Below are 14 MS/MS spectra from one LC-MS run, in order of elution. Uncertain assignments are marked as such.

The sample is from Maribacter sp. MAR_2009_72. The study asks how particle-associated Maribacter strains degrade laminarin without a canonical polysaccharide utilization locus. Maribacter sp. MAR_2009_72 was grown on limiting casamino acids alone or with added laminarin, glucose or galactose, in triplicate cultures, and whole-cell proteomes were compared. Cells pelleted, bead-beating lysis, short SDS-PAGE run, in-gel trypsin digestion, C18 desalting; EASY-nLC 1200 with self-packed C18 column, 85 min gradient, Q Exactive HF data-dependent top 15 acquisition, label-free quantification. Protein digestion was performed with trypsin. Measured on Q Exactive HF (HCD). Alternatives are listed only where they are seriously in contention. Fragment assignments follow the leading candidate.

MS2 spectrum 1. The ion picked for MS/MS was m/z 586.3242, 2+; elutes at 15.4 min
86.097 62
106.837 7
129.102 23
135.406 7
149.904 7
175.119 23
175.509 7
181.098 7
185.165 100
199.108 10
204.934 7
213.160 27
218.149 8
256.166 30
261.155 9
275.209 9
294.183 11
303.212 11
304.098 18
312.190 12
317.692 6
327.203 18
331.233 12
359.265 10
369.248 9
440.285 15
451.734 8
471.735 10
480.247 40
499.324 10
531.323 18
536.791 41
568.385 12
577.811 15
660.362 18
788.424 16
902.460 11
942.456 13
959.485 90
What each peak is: 185.165 (a2+); 959.485 (y8+); 86.097 (L/I immonium); 536.791 (y9++); 480.247 (y8++); 213.160 (b2+); 175.119 (y1+); 660.362 (y5+); 531.323 (y4+); 788.424 (y6+); 577.811 (precursor-NH3++); 942.456 (y8-NH3+); 303.212 (y2+); 902.460 (y7+); 471.735 (y8-NH3++); 451.734 (y7++)
Peptide: VLGNQEEVKR (almost certain, 99%)

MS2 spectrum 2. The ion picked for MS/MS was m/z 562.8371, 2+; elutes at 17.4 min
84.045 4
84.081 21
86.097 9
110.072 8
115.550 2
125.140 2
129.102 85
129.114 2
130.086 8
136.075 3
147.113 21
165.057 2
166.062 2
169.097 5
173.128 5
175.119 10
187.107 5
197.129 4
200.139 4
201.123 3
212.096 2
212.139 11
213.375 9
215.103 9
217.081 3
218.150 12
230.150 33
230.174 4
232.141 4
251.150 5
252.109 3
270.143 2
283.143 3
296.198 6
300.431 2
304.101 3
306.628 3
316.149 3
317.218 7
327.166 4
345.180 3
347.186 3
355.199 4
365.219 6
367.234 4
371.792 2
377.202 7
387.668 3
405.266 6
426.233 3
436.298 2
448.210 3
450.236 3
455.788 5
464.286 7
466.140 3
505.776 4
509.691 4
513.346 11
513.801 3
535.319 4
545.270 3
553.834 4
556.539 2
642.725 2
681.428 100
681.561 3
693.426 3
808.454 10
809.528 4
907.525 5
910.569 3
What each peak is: 681.428 (y7+); 129.102 (y1-H2O+); 84.081 (K-NH3 immonium); 147.113 (y1+); 218.150 (y2+); 513.346 (y5+); 808.454 (b8+); 215.103 (b2+); 130.086 (y1-NH3+); 464.286 (internal-PAPVV); 317.218 (y3+); 365.219 (internal-PAPV); 405.266 (y8++); 296.198 (internal-PVV); 455.788 (y9++); 187.107 (a2+); 907.525 (b9+); 327.166 (internal-DTK-H2O); 367.234 (internal-APVV); 355.199 (b7++); 200.139 (y2-H2O+); 553.834 (precursor-H2O++); 809.528 (y8+); 201.123 (y2-NH3+); 426.233 (b4-H2O+); 316.149 (b3+); 910.569 (y9+); 345.180 (internal-DTK)
Peptide: VDTKPAPVVAK (almost certain, 99%)

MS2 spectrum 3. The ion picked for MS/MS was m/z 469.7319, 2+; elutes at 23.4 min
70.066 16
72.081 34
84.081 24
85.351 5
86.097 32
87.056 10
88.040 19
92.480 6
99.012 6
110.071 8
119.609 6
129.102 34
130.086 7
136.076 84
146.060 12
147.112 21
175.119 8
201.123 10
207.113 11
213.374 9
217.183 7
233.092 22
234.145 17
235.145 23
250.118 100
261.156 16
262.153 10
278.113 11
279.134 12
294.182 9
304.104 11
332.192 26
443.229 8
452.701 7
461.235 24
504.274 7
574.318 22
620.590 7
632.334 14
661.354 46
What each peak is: 250.118 (a2+); 136.076 (Y immonium); 661.354 (y7+); 129.102 (y1-H2O+); 86.097 (L/I immonium); 332.192 (y4+); 84.081 (K-NH3 immonium); 461.235 (y5+); 574.318 (y6+); 147.112 (y1+); 261.156 (y3+); 278.113 (b2+); 201.123 (internal-SI); 87.056 (a1+); 130.086 (y1-NH3+)
Peptide: NYSIEAGGK (almost certain, 99%)

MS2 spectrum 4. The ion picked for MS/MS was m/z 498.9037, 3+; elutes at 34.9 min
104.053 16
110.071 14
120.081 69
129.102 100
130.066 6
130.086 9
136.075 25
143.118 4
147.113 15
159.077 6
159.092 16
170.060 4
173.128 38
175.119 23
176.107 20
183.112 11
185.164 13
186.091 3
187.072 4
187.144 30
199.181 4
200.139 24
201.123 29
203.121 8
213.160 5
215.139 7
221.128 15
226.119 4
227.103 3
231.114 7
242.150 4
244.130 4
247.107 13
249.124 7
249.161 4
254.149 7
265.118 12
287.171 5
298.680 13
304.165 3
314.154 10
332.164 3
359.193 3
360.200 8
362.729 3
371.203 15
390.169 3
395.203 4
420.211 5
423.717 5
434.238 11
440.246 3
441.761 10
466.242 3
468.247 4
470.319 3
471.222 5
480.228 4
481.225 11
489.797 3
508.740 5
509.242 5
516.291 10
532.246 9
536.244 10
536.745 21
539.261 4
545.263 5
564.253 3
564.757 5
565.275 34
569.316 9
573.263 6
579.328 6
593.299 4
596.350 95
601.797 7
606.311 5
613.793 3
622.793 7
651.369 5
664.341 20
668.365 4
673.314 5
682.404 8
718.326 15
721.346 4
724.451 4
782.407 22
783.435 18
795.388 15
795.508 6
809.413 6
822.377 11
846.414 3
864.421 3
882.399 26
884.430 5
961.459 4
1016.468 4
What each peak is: 136.075 (Y immonium); 175.119 (y1+); 536.745 (y8-NH3++); 159.092 (W immonium); 718.326 (y5+); 265.118 (a2+); 481.225 (y7++); 536.244 (y8-H2O++); 532.246 (y4+); 601.797 (y9++); 545.263 (y8++); 423.717 (y6++); 961.459 (y7+); 539.261 (b8++); 846.414 (y6+); 304.165 (y2+)
Peptide: EYLQDKWNNER (highly likely, 90%)
Probably co-isolated: ISMVMTGTR, charge 2, m/z 498.25; its peaks: 201.123 (b2+); 332.164 (b3+); 434.238 (y4+); 565.275 (y5+); 664.341 (y6+); 795.388 (y7+)

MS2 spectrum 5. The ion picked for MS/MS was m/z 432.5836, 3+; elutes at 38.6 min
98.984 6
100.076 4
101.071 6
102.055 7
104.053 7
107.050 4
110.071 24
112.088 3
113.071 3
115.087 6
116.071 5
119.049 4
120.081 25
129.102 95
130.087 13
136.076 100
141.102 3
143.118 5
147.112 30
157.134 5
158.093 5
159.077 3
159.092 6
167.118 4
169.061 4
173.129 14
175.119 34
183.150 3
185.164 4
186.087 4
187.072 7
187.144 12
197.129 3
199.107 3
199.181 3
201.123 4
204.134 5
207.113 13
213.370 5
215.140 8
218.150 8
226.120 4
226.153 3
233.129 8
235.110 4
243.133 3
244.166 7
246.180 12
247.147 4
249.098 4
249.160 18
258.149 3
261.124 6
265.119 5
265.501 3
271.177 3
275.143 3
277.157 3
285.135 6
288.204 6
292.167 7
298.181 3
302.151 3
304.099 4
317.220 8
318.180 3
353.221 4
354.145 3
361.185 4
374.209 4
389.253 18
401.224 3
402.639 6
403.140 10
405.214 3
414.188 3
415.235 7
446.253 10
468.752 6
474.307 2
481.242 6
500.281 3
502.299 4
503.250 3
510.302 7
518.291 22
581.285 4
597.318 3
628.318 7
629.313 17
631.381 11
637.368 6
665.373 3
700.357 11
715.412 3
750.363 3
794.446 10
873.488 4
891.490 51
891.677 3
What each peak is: 136.076 (Y immonium); 891.490 (y7+); 175.119 (y1+); 518.291 (y4+); 249.160 (a2+); 389.253 (y3+); 631.381 (y5+); 794.446 (y6+); 446.253 (y7++); 102.055 (E immonium); 510.302 (y8++); 288.204 (y2+); 158.093 (y1-NH3+); 502.299 (b4+); 873.488 (y7-H2O+); 374.209 (internal-PYL); 665.373 (b5+); 112.088 (R-NH3 immonium); 503.250 (internal-PYLE); 271.177 (y2-NH3+); 500.281 (y4-H2O+); 277.157 (b2+); 474.307 (a4+)
Peptide: LYKPYLETIR (almost certain, 99%)

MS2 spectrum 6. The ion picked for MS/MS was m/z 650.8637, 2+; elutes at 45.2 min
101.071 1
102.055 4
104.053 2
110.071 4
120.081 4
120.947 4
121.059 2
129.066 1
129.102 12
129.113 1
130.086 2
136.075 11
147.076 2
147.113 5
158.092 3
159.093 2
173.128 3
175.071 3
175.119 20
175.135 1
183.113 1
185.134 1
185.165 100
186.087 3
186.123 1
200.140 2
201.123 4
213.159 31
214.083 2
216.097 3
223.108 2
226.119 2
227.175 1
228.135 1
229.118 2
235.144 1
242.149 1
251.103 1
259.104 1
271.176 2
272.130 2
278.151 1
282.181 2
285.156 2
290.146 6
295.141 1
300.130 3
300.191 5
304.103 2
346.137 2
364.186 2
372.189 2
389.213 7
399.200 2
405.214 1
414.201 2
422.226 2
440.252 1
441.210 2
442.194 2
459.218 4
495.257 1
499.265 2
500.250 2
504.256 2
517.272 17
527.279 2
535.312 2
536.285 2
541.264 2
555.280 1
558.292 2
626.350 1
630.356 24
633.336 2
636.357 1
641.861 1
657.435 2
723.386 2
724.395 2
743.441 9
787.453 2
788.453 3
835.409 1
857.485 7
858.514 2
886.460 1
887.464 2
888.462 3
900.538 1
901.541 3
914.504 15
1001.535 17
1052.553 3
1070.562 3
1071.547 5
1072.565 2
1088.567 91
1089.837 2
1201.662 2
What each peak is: 185.165 (a2+); 1088.567 (y10+); 213.159 (b2+); 630.356 (y5+); 175.119 (y1+); 1001.535 (y9+); 517.272 (y4+); 914.504 (y8+); 743.441 (y6+); 389.213 (y3+); 857.485 (y7+); 290.146 (y2+); 300.191 (b3+); 1071.547 (y10-NH3+); 201.123 (internal-IS); 158.092 (y1-NH3+); 175.071 (internal-SS); 1070.562 (y10-H2O+); 173.128 (internal-IS-CO); 282.181 (b3-H2O+); 1201.662 (y11+); 372.189 (y3-NH3+); 147.076 (internal-SS-CO); 200.140 (internal-NL-CO); 500.250 (y4-NH3+); 346.137 (internal-SSGN); 541.264 (b6-NH3+); 499.265 (y4-H2O+); 558.292 (b6+); 285.156 (internal-GNL); 183.113 (internal-IS-H2O); 242.149 (internal-LQ); 228.135 (internal-NL); 259.104 (internal-SGN); 101.071 (Q immonium); 129.113 (R immonium); 227.175 (internal-LL); 641.861 (precursor-H2O++)
Peptide: VISSGNLLQVDR (almost certain, 99%)

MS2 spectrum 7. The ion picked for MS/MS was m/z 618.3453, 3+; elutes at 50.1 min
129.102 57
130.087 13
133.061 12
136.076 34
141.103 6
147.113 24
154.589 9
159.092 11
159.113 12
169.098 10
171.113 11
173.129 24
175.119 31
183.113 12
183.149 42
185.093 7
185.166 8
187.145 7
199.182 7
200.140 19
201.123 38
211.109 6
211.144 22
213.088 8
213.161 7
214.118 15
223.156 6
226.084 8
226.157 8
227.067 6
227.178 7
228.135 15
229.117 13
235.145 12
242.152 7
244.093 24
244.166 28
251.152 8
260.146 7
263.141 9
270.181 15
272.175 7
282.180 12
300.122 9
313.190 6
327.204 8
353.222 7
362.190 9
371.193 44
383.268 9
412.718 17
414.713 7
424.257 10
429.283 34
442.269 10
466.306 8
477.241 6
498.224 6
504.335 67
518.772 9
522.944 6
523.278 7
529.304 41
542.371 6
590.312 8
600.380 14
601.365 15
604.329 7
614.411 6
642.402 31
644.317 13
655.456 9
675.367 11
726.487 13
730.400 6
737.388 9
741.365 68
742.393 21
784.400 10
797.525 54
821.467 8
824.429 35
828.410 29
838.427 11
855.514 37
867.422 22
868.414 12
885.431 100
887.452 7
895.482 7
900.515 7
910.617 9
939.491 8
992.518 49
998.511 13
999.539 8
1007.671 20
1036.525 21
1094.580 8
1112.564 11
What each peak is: 885.431 (y9+); 741.365 (y7+); 129.102 (y1-H2O+); 371.193 (y7++); 529.304 (y5+); 855.514 (b8+); 642.402 (b6+); 828.410 (y8+); 244.166 (y2+); 147.113 (y1+); 867.422 (y9-H2O+); 270.181 (internal-GVL); 998.511 (y10+); 130.087 (y1-NH3+); 644.317 (y6+); 868.414 (y9-NH3+); 1112.564 (y11+); 442.269 (y4+); 424.257 (y4-H2O+); 362.190 (y7-H2O++); 383.268 (internal-GVLL); 327.204 (y3-H2O+); 226.157 (y2-H2O+); 414.713 (y8++); 260.146 (b2+); 498.224 (internal-PDSPT); 614.411 (a6+); 313.190 (b6-NH3++)
Peptide: MKGVLLVNLGSPDSPTPK (almost certain, 99%)

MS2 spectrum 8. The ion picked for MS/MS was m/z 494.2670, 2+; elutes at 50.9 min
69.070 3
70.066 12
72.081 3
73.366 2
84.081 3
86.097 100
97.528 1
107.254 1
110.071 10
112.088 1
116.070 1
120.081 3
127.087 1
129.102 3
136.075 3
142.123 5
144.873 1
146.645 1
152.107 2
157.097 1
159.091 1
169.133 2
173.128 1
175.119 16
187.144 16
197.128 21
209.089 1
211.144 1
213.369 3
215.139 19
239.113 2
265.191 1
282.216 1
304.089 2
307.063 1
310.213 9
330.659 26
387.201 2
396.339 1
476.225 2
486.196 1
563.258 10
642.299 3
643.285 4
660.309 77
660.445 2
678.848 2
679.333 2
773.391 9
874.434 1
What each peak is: 86.097 (L/I immonium); 660.309 (y5+); 330.659 (y5++); 197.128 (b2-H2O+); 215.139 (b2+); 187.144 (a2+); 175.119 (y1+); 70.066 (P immonium); 563.258 (y4+); 310.213 (b3-H2O+); 773.391 (y6+); 643.285 (y5-NH3+); 642.299 (y5-H2O+); 476.225 (y3+); 387.201 (y6++); 874.434 (y7+); 486.196 (internal-PSWD); 112.088 (R-NH3 immonium); 159.091 (W immonium); 211.144 (internal-IP)
Peptide: LTIPSWDR (almost certain, 99%)

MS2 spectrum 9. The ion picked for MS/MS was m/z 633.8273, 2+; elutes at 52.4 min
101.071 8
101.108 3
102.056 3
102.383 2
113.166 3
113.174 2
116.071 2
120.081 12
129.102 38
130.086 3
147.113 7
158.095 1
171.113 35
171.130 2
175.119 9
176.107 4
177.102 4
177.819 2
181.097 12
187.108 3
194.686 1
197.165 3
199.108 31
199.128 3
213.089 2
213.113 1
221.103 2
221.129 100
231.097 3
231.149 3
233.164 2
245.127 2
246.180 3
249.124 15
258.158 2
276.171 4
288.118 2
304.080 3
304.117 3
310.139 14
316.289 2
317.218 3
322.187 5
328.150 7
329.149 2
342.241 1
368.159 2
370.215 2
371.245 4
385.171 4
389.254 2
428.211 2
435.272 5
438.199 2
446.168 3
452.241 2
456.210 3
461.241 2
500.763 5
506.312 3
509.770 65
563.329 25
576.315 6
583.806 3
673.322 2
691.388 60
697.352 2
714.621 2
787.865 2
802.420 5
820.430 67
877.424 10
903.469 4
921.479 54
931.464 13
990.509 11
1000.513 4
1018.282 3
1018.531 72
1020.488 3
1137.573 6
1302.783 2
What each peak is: 221.129 (a2+); 1018.531 (y10+); 820.430 (y8+); 509.770 (y10++); 691.388 (y7+); 921.479 (y9+); 171.113 (internal-PT-CO); 199.108 (internal-PT); 563.329 (y5+); 249.124 (b2+); 310.139 (internal-PTE-H2O); 181.097 (internal-PT-H2O); 120.081 (F immonium); 175.119 (y1+); 328.150 (internal-PTE); 435.272 (y3+); 500.763 (y10-H2O++); 322.187 (y2+); 802.420 (y8-H2O+); 385.171 (internal-PTEG); 903.469 (y9-H2O+); 1000.513 (y10-H2O+); 456.210 (internal-PTEGA); 506.312 (y4+); 231.097 (internal-TE); 102.056 (E immonium); 213.089 (internal-TE-H2O); 452.241 (y9-H2O++); 461.241 (y9++); 288.118 (internal-TEG); 245.127 (internal-FP); 158.095 (y1-NH3+)
Peptide: TFPTEGAGAIFR (almost certain, 99%)

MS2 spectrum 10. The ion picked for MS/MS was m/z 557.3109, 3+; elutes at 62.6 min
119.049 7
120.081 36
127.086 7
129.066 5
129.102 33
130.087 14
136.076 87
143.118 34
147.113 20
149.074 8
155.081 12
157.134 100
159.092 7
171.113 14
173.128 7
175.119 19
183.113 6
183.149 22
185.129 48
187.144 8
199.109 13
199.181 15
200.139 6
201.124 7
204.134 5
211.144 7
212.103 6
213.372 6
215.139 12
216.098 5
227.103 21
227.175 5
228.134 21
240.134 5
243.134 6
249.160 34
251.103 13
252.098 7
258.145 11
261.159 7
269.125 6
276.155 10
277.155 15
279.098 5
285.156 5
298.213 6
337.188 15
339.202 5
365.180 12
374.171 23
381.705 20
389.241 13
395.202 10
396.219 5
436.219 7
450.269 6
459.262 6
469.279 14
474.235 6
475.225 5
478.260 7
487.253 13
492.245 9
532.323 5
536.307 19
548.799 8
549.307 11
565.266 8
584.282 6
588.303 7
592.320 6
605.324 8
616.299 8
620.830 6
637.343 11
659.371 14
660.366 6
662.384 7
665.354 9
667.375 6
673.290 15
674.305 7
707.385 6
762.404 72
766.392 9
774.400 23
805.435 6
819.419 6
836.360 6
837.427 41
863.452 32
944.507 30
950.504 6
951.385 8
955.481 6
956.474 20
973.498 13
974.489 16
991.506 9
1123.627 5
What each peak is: 157.134 (a2+); 762.404 (y6+); 185.129 (b2+); 120.081 (F immonium); 129.102 (y1-H2O+); 863.452 (y7+); 374.171 (internal-PEF); 147.113 (y1+); 381.705 (y6++); 536.307 (y4+); 974.489 (y8-NH3+); 130.087 (y1-NH3+); 469.279 (b5+); 389.241 (y3+); 487.253 (y8-H2O++); 973.498 (y8-H2O+); 549.307 (b6-NH3+); 258.145 (y2-H2O+); 276.155 (y2+); 665.354 (y5+); 991.506 (y8+); 616.299 (internal-PEFLE); 662.384 (b7-NH3+); 298.213 (b3+); 592.320 (y10-H2O++); 620.830 (y11-H2O++); 269.125 (internal-NGP); 285.156 (internal-LNG); 339.202 (internal-PIQ)
Peptide: AILNGPIQTPEFLEK (more likely than not, 70%); or ALLNGPIQTPEFLEK (less likely, 25%)

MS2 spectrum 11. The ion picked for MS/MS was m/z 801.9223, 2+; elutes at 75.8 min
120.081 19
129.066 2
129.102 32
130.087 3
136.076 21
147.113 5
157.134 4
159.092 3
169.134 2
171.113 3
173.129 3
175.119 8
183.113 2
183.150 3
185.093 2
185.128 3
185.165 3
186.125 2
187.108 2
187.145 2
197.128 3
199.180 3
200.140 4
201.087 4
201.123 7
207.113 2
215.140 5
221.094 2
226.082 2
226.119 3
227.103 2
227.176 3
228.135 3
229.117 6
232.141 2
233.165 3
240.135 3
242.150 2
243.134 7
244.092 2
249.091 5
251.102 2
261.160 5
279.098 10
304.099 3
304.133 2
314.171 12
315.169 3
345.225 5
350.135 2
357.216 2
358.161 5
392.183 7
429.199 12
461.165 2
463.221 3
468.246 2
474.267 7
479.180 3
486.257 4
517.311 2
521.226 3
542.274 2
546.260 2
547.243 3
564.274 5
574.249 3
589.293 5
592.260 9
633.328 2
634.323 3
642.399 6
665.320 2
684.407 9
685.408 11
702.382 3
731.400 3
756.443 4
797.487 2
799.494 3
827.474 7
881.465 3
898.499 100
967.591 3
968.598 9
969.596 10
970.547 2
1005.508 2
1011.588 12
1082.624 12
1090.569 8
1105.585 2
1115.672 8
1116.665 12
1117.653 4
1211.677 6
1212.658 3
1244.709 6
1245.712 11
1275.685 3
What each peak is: 898.499 (y8+); 136.076 (Y immonium); 1082.624 (y10+); 429.199 (internal-DLEA); 314.171 (internal-LEA); 1011.588 (y9+); 279.098 (b2+); 592.260 (b5+); 175.119 (y1+); 392.183 (b3+); 474.267 (y4+); 1211.677 (y11+); 358.161 (internal-DLE); 589.293 (y5+); 345.225 (y3+); 702.382 (y6+); 574.249 (b5-H2O+); 881.465 (y8-NH3+); 521.226 (b4+); 232.141 (y2+); 251.102 (a2+)
Peptide: YDLEAIPVIDEIGR (almost certain, 99%)
Probably co-isolated: DLKEFGLIPEIIGR, charge 2, m/z 800.46; its peaks: 229.117 (b2+); 357.216 (b3+); 486.257 (b4+); 633.328 (b5+); 684.407 (y6+); 797.487 (y7+); 967.591 (y9+)

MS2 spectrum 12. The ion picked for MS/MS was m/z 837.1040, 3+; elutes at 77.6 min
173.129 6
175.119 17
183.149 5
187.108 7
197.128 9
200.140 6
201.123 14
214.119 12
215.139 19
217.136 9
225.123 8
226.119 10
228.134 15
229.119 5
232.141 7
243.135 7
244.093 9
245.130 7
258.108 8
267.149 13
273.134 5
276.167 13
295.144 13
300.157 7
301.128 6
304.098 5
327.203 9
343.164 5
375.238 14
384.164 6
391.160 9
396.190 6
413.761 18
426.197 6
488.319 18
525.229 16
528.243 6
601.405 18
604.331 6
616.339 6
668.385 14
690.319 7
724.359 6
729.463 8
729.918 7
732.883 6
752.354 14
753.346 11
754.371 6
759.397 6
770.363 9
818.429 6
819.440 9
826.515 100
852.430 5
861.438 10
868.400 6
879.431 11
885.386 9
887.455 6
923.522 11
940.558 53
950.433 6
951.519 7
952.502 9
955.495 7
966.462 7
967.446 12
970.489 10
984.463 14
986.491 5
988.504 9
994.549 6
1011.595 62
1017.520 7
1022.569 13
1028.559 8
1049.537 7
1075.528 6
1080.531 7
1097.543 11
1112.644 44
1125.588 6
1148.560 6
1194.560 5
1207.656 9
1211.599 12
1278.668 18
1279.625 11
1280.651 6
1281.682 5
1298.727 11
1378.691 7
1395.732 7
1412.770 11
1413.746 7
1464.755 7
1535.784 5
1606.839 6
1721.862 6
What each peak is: 826.515 (y7+); 1011.595 (y9+); 940.558 (y8+); 1112.644 (y10+); 215.139 (a2+); 413.761 (y7++); 488.319 (y4+); 601.405 (y5+); 175.119 (y1+); 525.229 (b5-H2O+); 228.134 (internal-NI); 375.238 (y3+); 984.463 (b9+); 201.123 (internal-VT); 752.354 (b7-H2O+); 276.167 (y2+); 967.446 (b9-NH3+); 1211.599 (b11+); 1298.727 (y11+); 753.346 (b7-NH3+); 1097.543 (b10+); 1412.770 (y12+); 923.522 (y8-NH3+); 226.119 (internal-PQ); 327.203 (internal-VIN); 770.363 (b7+); 244.093 (internal-NE); 225.123 (b2-H2O+); 729.463 (y6+); 300.157 (b3+); 1395.732 (y12-NH3+); 1080.531 (b10-NH3+); 966.462 (b9-H2O+); 243.135 (b2+); 1125.588 (y20-NH3++); 301.128 (internal-NW); 200.140 (internal-NI-CO); 173.129 (internal-VT-CO); 396.190 (b4-H2O+); 273.134 (internal-NW-CO); 229.119 (internal-ID); 1194.560 (b11-NH3+); 343.164 (internal-NID)
Peptide: ELGNENIDVINWTANPQLLVTR (almost certain, 99%)

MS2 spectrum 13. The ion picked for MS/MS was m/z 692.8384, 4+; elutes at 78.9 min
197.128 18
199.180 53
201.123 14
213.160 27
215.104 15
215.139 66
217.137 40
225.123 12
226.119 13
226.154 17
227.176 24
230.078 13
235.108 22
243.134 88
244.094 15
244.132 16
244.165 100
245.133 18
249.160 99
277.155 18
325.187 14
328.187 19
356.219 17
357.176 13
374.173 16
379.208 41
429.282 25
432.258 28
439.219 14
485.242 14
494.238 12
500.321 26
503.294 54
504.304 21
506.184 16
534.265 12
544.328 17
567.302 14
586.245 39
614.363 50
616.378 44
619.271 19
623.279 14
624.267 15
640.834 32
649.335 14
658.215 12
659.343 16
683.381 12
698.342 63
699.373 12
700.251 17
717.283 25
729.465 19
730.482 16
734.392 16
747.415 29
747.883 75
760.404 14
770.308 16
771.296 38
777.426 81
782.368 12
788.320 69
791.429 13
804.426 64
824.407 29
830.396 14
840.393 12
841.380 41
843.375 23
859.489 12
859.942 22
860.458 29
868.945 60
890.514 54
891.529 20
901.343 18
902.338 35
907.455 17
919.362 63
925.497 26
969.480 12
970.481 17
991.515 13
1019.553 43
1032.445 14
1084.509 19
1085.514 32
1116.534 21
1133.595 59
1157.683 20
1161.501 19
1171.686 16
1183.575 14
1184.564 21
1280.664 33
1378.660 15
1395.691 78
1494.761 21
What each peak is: 244.165 (y2+); 249.160 (internal-LY-CO); 243.134 (internal-IE); 777.426 (y7+); 1395.691 (y12+); 747.883 (y13++); 788.320 (b8+); 215.139 (internal-IE-CO); 804.426 (y14++); 919.362 (b9+); 698.342 (y12++); 868.945 (y15++); 1133.595 (y10+); 890.514 (y8+); 614.363 (y6+); 1019.553 (y9+); 217.137 (internal-MI-CO); 586.245 (b6+); 771.296 (b8-NH3+); 902.338 (b9-NH3+); 1280.664 (y11+); 640.834 (y11++); 213.160 (internal-LV); 925.497 (y16++); 500.321 (y5+); 429.282 (y4+); 717.283 (b7+); 859.942 (y15-H2O++); 1494.761 (y13+); 328.187 (internal-LVD); 1161.501 (b11+); 277.155 (internal-LY); 245.133 (internal-MI); 356.219 (internal-IEL); 226.154 (y2-H2O+); 770.308 (b8-H2O+); 374.173 (internal-MIE); 215.104 (internal-VD); 1378.660 (y12-NH3+); 244.094 (internal-NE); 1032.445 (b10+); 760.404 (y7-NH3+); 567.302 (y10++); 230.078 (internal-DN); 357.176 (internal-NEL); 225.123 (internal-IE-H2O)
Peptide: LGDNADMAMIELVDFNELYNAGKPK (highly likely, 85%); or LGDNADMAMIELVDFNEIYNAGKPK (less likely, 15%)

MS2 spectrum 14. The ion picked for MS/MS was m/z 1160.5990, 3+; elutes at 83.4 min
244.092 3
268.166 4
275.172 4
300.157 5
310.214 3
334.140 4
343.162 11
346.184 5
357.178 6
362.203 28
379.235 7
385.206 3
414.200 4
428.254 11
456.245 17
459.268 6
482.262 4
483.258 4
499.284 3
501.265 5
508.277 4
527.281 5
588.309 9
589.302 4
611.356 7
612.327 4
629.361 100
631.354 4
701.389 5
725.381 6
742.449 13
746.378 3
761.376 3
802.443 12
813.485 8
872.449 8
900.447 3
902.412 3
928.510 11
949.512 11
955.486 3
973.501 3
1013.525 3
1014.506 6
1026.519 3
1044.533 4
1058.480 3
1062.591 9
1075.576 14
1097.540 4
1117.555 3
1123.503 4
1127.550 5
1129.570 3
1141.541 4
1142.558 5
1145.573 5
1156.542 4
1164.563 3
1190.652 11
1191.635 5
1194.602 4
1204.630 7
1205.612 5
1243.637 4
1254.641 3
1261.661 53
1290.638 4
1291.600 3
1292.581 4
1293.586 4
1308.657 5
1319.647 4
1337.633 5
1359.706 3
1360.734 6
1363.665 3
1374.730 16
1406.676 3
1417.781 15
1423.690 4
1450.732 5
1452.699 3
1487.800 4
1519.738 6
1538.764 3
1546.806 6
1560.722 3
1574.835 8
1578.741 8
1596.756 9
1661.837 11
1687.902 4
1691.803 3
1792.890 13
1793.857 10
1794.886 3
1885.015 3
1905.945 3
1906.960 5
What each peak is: 629.361 (y6+); 1261.661 (y12+); 362.203 (y3+); 456.245 (b5+); 1374.730 (y13+); 1075.576 (y10+); 1792.890 (b19+); 742.449 (y7+); 928.510 (y9+); 343.162 (b4+); 1596.756 (b17+); 1578.741 (b17-H2O+); 872.449 (b9+); 813.485 (y8+); 1574.835 (y15+); 1204.630 (y11+); 611.356 (y6-H2O+); 725.381 (b8+); 1906.960 (b20+ isotope); 1308.657 (b13+); 1145.573 (b12+); 300.157 (internal-ADI); 483.258 (internal-PGISQ); 612.327 (y6-NH3+); 1044.533 (b11+); 1687.902 (y16+); 1290.638 (b13-H2O+); 334.140 (internal-GEF); 1243.637 (y12-H2O+); 268.166 (internal-LPG); 589.302 (internal-PTAFTA); 275.172 (y2+); 1487.800 (y14+); 1452.699 (b15+); 1026.519 (b11-H2O+); 1905.945 (b20+); 310.214 (internal-PVI); 955.486 (b10-H2O+); 973.501 (b10+)
Peptide: GVADIPTAFTATYGSGSPVISILGEFDALPGISQK (almost certain, 99%)